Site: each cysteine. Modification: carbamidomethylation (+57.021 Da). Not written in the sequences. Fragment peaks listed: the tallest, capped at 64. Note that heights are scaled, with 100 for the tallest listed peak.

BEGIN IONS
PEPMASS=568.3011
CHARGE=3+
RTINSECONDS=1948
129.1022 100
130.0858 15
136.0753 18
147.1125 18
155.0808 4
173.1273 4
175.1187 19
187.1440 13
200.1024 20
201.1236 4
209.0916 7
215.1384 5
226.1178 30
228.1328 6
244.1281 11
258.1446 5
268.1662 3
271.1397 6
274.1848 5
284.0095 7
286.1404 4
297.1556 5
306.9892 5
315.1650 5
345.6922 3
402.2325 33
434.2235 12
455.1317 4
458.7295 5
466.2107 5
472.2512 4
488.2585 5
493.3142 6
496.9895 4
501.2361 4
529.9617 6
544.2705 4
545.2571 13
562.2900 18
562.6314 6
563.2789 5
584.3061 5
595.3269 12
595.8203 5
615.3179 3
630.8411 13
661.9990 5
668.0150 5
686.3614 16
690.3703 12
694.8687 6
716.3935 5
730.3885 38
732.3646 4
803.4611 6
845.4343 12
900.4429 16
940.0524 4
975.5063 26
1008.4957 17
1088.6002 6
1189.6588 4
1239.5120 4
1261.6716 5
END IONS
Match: DKAQATLGDLKQSAEK
Reliability: very high
Modifications: none
Molecular formula: C71H123N21O27
Mass error: -4.8 ppm
Intensity explained: 73%
Protein's organism: Homo sapiens
Measured neutral mass: 1701.881 Da
Peak identities: 147.1125 = y1, 434.2235 = y4, 562.2900 = y5, 690.3703 = y6, 345.6922 = y6 2+, 803.4611 = y7, 402.2325 = y7 2+, 975.5063 = y9, 488.2585 = y9 2+, 1088.6002 = y10, 1189.6588 = y11, 595.3269 = y11 2+, 630.8411 = y12 2+, 694.8687 = y13 2+, 730.3885 = y14 2+, 529.9617 = y15 3+, 244.1281 = b2, 315.1650 = b3, 615.3179 = b6, 900.4429 = b9, 129.1022 = y1-H2O, 130.0858 = y1-NH3, 258.1446 = y2-H2O, 544.2705 = y5-H2O, 545.2571 = y5-NH3, 686.3614 = y13-NH3 2+, 226.1178 = b2-H2O, 297.1556 = b3-H2O, 562.6314 = prec-NH3 3+, 187.1440 = internal-TL-CO, 200.1024 = internal-AQ, 215.1384 = internal-TL, 271.1397 = internal-AQA, 286.1404 = internal-LGD

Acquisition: Sample organism: Homo sapiens. The proteins were cleaved with trypsin. Which fragmentation method? HCD.